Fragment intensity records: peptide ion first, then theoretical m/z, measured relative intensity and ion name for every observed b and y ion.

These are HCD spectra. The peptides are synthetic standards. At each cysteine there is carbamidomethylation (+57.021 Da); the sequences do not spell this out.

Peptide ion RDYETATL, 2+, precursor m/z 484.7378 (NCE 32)
- [132.102,50] <y(1)>
- [233.150,57] <y(2)>
- [272.135,8] <b(2)>
- [333.148,2] <b(5)^2+>
- [419.190,7] <b(7)^2+>
- [435.199,13] <b(3)>
- [564.241,46] <b(4)>
- [665.289,65] <b(5)>
- [736.326,100] <b(6)>
- [837.374,36] <b(7)>

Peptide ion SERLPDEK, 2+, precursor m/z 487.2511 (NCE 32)
- [147.113,18] <y(1)>
- [217.082,3] <b(2)>
- [276.155,31] <y(2)>
- [373.183,11] <b(3)>
- [379.214,3] <y(6)^2+>
- [486.267,12] <b(4)>
- [488.235,5] <y(4)>
- [601.319,2] <y(5)>
- [698.347,100] <b(6)>
- [827.389,19] <b(7)>

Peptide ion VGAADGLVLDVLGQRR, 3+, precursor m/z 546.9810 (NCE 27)
- [157.097,15] <b(2)>
- [228.134,10] <b(3)>
- [299.171,3] <b(4)>
- [364.730,4] <y(6)^2+>
- [414.198,2] <b(5)>
- [478.785,3] <y(8)^2+>
- [528.320,8] <y(9)^2+>
- [584.862,4] <y(10)^2+>
- [613.372,28] <y(11)^2+>
- [670.886,42] <y(12)^2+>
- [706.404,40] <y(13)^2+>
- [728.453,2] <y(6)>
- [741.923,41] <y(14)^2+>
- [770.434,100] <y(15)^2+>

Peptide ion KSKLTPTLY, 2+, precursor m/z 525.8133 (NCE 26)
- [182.081,40] <y(1)>
- [216.134,3] <b(2)>
- [295.165,27] <y(2)>
- [328.211,1] <b(6)^2+>
- [344.229,3] <b(3)>
- [378.734,10] <b(7)^2+>
- [435.276,100] <b(8)^2+>
- [457.313,7] <b(4)>
- [493.266,24] <y(4)>
- [558.361,21] <b(5)>
- [594.313,8] <y(5)>
- [655.414,4] <b(6)>
- [756.461,32] <b(7)>
- [835.492,3] <y(7)>
- [869.545,42] <b(8)>
- [922.524,20] <y(8)>